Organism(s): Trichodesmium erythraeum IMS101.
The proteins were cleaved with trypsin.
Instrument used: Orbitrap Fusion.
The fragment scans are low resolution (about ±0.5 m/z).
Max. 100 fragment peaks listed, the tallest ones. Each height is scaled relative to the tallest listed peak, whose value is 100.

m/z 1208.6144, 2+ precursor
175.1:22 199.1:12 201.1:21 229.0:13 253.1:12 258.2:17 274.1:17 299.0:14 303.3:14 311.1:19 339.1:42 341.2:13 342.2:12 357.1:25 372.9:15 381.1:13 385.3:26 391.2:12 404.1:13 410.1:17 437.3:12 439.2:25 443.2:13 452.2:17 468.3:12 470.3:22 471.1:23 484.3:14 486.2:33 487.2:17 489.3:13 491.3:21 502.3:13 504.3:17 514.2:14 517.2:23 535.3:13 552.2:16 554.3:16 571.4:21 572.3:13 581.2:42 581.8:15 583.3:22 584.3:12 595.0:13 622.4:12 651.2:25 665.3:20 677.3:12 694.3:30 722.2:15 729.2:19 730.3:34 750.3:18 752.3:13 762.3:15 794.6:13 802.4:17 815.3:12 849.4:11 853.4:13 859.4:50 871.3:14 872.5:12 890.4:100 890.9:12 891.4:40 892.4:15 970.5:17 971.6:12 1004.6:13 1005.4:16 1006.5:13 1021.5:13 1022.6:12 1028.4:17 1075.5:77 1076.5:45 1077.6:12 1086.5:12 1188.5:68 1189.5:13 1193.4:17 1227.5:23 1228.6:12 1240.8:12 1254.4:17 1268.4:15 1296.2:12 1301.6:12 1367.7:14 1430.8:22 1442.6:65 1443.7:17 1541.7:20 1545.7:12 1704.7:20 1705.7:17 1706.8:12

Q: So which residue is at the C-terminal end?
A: R = arginine.

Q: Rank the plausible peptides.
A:
* EQVELIC[Carbamidomethyl]DQLLANPVIENYR, probability 0.99

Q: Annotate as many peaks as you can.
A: 175.1 y1, 258.2 b2, 339.1 b3-H2O, 357.1 b3, 452.2 y3, 486.2 b4, 581.2 y4, 595.0 y10++, 677.3 y5-NH3, 694.3 y5 or b6-H2O, 890.4 y7, 1004.6 y8, 1075.5 y9, 1076.5 y9 iso1, 1188.5 y10, 1189.5 y10 iso1, 1301.6 y11, 1704.7 y14, 1705.7 y14 iso1

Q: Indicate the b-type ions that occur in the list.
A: b2, b3 and b4.